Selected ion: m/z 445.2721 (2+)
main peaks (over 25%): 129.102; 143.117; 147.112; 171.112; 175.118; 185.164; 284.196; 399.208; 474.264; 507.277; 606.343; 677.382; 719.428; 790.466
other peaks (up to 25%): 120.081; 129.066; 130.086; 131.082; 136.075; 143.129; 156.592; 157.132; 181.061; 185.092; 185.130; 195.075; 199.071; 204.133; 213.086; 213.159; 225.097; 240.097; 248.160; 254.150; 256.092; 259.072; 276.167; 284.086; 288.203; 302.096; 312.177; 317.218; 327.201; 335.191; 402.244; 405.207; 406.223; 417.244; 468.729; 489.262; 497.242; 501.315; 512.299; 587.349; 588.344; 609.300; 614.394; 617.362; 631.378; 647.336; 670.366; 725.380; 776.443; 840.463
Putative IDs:
* VALVTASTK	99%
PTMs: none | Chemical formula: C39H72N10O13 | Intensity explained: 49% | Protein match: DeHydrogenases, Short chain (dhs-13, O16619) | Organism: Caenorhabditis elegans | Precursor neutral mass: 888.530 Da
Ions assigned: 147.112 y1+, 248.160 y2+, 335.191 y3+, 507.277 y5+, 606.343 y6+, 719.428 y7+, 790.466 y8+, 171.112 b2+, 284.196 b3+, 129.102 y1-H2O+, 130.086 y1-NH3+, 489.262 y5-H2O+, 143.117 a2+, 157.132 internal AL-CO, 185.130 internal AL, 185.164 internal LV-CO, 213.159 internal LV

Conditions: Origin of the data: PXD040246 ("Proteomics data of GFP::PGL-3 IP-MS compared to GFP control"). Sample source (organism): Caenorhabditis elegans. Sample conditions: material: embryos; treatment: heat stress (26 °C); extract: GFP-Trap immunoprecipitation. Enzyme: trypsin. Spectra were recorded on Orbitrap Exploris 480 using HCD fragmentation.